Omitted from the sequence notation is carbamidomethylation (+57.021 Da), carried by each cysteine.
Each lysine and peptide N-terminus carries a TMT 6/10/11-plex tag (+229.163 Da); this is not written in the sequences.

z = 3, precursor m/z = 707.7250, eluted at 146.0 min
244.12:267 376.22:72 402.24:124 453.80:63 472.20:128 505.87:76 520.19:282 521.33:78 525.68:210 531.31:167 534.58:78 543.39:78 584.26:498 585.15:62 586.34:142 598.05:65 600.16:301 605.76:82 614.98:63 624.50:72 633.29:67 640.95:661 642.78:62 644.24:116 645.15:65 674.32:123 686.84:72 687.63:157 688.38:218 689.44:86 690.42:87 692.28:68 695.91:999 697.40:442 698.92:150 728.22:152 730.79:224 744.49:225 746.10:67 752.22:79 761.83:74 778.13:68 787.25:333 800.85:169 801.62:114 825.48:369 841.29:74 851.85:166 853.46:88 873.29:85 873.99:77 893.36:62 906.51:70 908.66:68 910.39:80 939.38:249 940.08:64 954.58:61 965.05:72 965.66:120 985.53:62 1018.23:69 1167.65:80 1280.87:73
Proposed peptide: LNADPAVTGVILQQPMPQ (prob. 90%)
Formula: C91[13C]4H158N23[15N]O28S
Mass error: +1.4 ppm
Intensity explained: 41%
Termini: one end was not made by the enzyme
Stretches of unproven order: L1-V7, T8-V10, P17-Q18
Explained peaks:
244.12 267 y2
376.22 72 ?
402.24 124 ?
453.80 63 ?
472.20 128 y4
505.87 76 ?
520.19 282 ?
521.33 78 ?
525.68 210 b9-18^2+
531.31 167 ?
534.58 78 ?
543.39 78 ?
584.26 498 b10^2+
585.15 62 ?
586.34 142 ?
598.05 65 ?
600.16 301 y5
605.76 82 ?
614.98 63 ?
624.50 72 ?
633.29 67 ?
640.95 661 b11^2+
642.78 62 ?
644.24 116 ?
645.15 65 ?
674.32 123 ?
686.84 72 ?
687.63 157 ?
688.38 218 b12-18^2+
689.44 86 ?
690.42 87 ?
692.28 68 ?
695.91 999 ?
697.40 442 b12^2+
698.92 150 ?
728.22 152 y6
730.79 224 ?
744.49 225 ?
746.10 67 ?
752.22 79 ?
761.83 74 ?
778.13 68 ?
787.25 333 ?
800.85 169 ?
801.62 114 ?
825.48 369 b14^2+
841.29 74 y7
851.85 166 ?
853.46 88 ?
873.29 85 ?
873.99 77 b15^2+
893.36 62 b7-17
906.51 70 ?
908.66 68 ?
910.39 80 b7
939.38 249 b16^2+
940.08 64 ?
954.58 61 y8
965.05 72 ?
965.66 120 ?
985.53 62 ?
1018.23 69 ?
1167.65 80 b10
1280.87 73 b11

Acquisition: This sample is of Paratrimastix pyriformis origin. Experimental condition: material: cells; tmt channels: differential centrifugation subcellular fractions (LOPIT). The protease used was trypsin. Spectra were recorded on Orbitrap Fusion using CID fragmentation. Low-resolution MS/MS; allow 0.5 m/z on fragment masses.